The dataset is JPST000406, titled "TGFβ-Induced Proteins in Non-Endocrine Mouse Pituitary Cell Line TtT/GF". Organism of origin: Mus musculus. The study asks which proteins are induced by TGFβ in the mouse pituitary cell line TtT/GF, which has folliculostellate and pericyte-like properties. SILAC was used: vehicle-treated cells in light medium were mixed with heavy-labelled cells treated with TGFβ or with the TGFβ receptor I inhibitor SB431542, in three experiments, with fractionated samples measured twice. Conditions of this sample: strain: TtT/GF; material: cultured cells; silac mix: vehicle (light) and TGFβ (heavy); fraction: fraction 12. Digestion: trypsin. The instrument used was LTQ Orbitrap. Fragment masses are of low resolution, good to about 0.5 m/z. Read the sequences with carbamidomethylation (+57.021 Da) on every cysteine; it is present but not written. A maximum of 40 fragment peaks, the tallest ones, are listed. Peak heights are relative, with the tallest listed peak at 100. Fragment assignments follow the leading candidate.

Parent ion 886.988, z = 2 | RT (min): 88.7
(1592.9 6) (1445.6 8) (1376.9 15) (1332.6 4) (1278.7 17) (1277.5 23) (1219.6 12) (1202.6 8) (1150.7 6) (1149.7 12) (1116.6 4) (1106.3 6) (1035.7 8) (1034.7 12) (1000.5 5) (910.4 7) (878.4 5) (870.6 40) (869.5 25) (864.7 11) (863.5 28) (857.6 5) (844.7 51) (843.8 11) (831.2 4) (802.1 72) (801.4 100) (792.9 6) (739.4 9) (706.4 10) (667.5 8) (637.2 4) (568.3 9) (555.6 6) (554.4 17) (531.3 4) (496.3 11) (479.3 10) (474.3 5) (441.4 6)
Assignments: 801.4 y14^2+, 863.5 y7, 1277.5 y11, 1278.7 y11 isotope, 554.4 y4, 1376.9 y12, 1149.7 y10, 1034.7 y9, 1219.6 b12, 496.3 b5, 864.7 y7 isotope, 479.3 b5-NH3, 739.4 b7, 1035.7 y9 isotope, 1202.6 b12-NH3, 667.5 y5, 1445.6 b14, 910.4 b9, 1150.7 y10 isotope, 441.4 y3, 1106.3 b11, 1592.9 b15, 555.6 y4 isotope, 1332.6 b13
First choice: GNPQVQDGNPVILLFR[+6.0201] [confident]
Modified residues: a heavy SILAC label on R16
Calculated mass: 1771.9676 Da
Bonds covered: 11 of 15
Protein match: Aladin (Aaas, P58742)
Protein positions: 417-432
Residues the ladder does not order: G1-N2, P3-Q4, G8-N9, P10-V11